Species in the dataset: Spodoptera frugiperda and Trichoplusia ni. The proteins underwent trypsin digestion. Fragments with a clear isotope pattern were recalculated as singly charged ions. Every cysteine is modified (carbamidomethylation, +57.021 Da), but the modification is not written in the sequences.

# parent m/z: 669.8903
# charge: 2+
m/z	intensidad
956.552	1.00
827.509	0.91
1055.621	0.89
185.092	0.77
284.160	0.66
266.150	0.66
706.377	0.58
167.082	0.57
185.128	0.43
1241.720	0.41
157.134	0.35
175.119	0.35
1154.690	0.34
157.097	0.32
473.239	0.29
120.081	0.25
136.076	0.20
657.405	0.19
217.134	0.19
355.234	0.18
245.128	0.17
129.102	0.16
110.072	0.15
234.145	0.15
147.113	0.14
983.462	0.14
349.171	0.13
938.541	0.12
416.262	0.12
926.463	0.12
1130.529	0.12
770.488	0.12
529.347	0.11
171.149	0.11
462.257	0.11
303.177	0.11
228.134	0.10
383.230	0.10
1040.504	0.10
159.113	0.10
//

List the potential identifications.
{"PSVVEGLQLLQR": "99%"}

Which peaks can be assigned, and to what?
157.097  a2
167.082  b2-H2O
175.119  y1
185.092  b2
266.150  b3-H2O
284.160  b3
303.177  y2
355.234  a4
383.230  b4
416.262  y3
529.347  y4
657.405  y5
770.488  y6
827.509  y7
938.541  y8-H2O
956.552  y8
1055.621  y9
1154.690  y10
1241.720  y11

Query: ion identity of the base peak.
Ion: y8. m/z: 956.552. Corresponds to the last 8 residues (EGLQLLQR), charge 1+.

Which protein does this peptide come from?
Exportin-5 (LOC118263828, A0A9R0EG88, Spodoptera frugiperda), residues 516 to 527; number of other genes with the same peptide: 2.

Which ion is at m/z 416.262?
The signal at m/z 416.262 corresponds to y3, namely the last 3 residues (LQR), charge 1+.

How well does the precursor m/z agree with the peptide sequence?
The calculated m/z comes out at 669.8906, for an error of -0.5 ppm.